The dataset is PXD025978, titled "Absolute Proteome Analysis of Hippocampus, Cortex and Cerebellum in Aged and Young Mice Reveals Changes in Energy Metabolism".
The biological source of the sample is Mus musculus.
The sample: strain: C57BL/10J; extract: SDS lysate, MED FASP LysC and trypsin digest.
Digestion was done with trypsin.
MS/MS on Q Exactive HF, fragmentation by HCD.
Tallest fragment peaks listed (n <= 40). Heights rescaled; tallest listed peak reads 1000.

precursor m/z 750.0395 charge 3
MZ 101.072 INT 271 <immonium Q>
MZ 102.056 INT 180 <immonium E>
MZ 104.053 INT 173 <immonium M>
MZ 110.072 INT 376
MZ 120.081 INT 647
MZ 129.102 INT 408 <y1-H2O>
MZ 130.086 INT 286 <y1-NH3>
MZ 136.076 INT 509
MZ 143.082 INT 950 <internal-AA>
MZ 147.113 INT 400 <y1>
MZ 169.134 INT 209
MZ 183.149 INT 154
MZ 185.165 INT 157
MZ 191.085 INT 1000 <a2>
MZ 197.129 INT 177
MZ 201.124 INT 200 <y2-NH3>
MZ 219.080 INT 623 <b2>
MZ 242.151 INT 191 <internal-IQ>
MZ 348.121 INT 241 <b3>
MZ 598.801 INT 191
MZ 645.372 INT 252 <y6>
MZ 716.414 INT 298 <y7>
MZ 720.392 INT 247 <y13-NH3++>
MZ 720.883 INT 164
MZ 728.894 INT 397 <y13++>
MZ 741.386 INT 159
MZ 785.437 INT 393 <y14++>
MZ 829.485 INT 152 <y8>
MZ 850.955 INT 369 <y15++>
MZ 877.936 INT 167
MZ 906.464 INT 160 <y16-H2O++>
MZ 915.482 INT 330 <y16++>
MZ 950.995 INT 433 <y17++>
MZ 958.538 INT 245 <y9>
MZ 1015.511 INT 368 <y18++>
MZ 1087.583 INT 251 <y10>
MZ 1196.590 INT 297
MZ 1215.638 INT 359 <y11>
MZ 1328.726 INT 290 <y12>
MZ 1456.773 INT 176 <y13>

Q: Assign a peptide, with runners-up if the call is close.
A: {"SMEAEMIQLQEELAAAERAK": "very high"}

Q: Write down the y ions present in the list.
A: y1, y6, y7, y8, y9, y10, y11, y12, y13, y14, y15, y16, y17 and y18.